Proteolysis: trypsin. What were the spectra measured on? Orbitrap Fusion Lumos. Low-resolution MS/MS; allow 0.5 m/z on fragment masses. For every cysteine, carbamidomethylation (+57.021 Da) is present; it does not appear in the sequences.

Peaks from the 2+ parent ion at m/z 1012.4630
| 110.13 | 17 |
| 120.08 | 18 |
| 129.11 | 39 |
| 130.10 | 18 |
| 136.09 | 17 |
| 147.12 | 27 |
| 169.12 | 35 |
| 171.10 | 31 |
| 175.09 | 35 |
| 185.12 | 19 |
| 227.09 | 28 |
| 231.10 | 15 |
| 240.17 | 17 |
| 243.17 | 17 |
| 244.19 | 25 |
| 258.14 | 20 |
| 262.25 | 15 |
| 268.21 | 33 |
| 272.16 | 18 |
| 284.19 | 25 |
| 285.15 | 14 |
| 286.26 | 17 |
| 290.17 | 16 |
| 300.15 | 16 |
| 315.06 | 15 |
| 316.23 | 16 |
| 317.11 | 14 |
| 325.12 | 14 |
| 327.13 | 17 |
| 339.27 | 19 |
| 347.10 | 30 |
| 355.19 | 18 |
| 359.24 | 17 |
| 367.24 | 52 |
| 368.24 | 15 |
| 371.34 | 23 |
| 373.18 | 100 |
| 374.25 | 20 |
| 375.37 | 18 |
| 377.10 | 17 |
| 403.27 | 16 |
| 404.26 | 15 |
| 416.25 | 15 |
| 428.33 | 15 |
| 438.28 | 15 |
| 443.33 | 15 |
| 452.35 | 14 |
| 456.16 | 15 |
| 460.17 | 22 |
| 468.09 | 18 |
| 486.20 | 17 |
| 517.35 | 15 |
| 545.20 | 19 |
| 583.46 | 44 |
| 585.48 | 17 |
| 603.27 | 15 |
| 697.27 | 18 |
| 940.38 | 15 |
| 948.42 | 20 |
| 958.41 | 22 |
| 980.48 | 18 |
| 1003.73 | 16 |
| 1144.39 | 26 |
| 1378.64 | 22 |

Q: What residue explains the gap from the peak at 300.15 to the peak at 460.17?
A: That is a gap of 160.02, so it matches cysteine (C) with carbamidomethylation (residue mass 160.03).

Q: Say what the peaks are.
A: 147.12: y1; 373.18: y3; 486.20: y4; 583.46: y5; 697.27: y6; 958.41: y8; 1144.39: y9; 1378.64: y11; 171.10: b2; 300.15: b3; 460.17: b4; 129.11: y1-H2O; 258.14: y2-H2O; 355.19: y3-H2O; 272.16: a3; 1003.73: precursor-H2O++; 120.08: imm. F; 374.25: y3 isotope

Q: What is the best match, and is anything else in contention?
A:
#1 IGECSVSFWCTNPLPEK | 99%